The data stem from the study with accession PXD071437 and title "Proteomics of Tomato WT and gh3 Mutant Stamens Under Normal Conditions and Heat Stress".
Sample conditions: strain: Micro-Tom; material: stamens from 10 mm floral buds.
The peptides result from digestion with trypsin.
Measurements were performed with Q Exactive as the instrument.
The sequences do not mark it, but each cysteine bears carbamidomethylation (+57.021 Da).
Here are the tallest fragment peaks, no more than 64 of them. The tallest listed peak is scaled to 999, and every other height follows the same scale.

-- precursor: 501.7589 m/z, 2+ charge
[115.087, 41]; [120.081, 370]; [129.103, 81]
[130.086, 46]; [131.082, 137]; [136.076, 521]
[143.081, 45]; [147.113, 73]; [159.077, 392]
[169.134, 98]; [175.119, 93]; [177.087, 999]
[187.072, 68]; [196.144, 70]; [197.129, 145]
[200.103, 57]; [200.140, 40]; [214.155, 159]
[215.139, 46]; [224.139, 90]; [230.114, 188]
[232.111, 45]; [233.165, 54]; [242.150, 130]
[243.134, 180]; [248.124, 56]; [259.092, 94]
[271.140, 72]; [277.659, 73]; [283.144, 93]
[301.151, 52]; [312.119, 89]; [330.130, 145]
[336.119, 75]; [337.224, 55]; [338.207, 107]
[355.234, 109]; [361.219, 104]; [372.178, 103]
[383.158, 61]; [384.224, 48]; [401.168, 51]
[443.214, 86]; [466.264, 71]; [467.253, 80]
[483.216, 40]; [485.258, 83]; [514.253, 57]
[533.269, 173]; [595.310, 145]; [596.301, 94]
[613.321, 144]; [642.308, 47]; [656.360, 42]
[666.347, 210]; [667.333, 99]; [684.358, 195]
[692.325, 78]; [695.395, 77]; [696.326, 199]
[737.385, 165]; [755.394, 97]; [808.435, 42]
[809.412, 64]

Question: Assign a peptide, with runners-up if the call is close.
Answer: QLLEEAAASA (99%)

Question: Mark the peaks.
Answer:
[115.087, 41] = int AA-CO; [120.081, 370] = none; [129.103, 81] = none
[130.086, 46] = none; [131.082, 137] = none; [136.076, 521] = none
[143.081, 45] = int AA; [147.113, 73] = none; [159.077, 392] = y2-H2O
[169.134, 98] = none; [175.119, 93] = none; [177.087, 999] = y2
[187.072, 68] = none; [196.144, 70] = none; [197.129, 145] = none
[200.103, 57] = none; [200.140, 40] = none; [214.155, 159] = a2
[215.139, 46] = int LE-CO; [224.139, 90] = b2-H2O; [230.114, 188] = y3-H2O
[232.111, 45] = none; [233.165, 54] = none; [242.150, 130] = b2
[243.134, 180] = int LE; [248.124, 56] = y3; [259.092, 94] = int EE
[271.140, 72] = none; [277.659, 73] = none; [283.144, 93] = none
[301.151, 52] = y4-H2O; [312.119, 89] = int EEA-H2O; [330.130, 145] = int EEA
[336.119, 75] = none; [337.224, 55] = b3-H2O; [338.207, 107] = b3-NH3
[355.234, 109] = b3; [361.219, 104] = none; [372.178, 103] = int LEE
[383.158, 61] = none; [384.224, 48] = none; [401.168, 51] = int EEAA
[443.214, 86] = int LEEA; [466.264, 71] = b4-H2O; [467.253, 80] = b4-NH3
[483.216, 40] = none; [485.258, 83] = int LLEE; [514.253, 57] = none
[533.269, 173] = none; [595.310, 145] = b5-H2O; [596.301, 94] = none
[613.321, 144] = b5; [642.308, 47] = none; [656.360, 42] = a6
[666.347, 210] = b6-H2O; [667.333, 99] = b6-NH3; [684.358, 195] = b6
[692.325, 78] = none; [695.395, 77] = none; [696.326, 199] = none
[737.385, 165] = b7-H2O; [755.394, 97] = b7; [808.435, 42] = none
[809.412, 64] = b8-NH3

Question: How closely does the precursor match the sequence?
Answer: m/z (calc) = 501.7587; error = +0.3 ppm.

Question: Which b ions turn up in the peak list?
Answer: b2, b3, b5, b6 and b7.

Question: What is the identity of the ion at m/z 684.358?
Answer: m/z: 684.358 | Ion: b6 | Description: the first 6 residues (QLLEEA), charge 1+

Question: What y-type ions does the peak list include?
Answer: y2 and y3.